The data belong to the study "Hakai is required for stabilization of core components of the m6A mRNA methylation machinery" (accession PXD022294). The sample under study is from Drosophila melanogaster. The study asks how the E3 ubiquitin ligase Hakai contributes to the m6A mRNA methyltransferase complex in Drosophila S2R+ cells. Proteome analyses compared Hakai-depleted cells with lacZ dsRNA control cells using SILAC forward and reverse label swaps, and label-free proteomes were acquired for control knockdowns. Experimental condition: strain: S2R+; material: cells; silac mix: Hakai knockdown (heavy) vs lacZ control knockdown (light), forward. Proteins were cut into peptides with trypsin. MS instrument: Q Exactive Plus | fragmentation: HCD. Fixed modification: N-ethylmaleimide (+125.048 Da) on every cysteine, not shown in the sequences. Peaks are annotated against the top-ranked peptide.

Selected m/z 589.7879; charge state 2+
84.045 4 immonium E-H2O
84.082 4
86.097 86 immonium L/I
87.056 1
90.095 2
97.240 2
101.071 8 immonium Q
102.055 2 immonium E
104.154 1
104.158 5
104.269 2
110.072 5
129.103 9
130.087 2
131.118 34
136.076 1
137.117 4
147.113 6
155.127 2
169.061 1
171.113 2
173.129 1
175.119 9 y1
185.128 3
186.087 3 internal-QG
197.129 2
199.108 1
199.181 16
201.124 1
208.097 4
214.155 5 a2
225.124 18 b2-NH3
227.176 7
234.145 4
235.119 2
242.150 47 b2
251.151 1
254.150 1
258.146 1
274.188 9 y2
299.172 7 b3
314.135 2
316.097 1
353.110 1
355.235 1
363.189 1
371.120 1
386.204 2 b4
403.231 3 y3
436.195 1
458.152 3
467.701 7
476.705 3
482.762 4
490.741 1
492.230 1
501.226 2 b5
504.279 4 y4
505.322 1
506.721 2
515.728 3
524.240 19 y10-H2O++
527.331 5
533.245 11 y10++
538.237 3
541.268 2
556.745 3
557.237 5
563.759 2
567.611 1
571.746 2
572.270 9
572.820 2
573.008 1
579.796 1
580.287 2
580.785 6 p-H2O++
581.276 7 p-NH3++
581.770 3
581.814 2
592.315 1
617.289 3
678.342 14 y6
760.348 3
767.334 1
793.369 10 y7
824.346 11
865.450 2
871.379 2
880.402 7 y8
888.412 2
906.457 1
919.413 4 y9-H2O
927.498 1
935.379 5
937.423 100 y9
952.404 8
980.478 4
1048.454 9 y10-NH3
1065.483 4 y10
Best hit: LQGSDSSTEVR (99%)
Mass error: +3.2 ppm
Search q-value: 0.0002
Protein's organism: Drosophila melanogaster
Precursor neutral mass: 1177.561 Da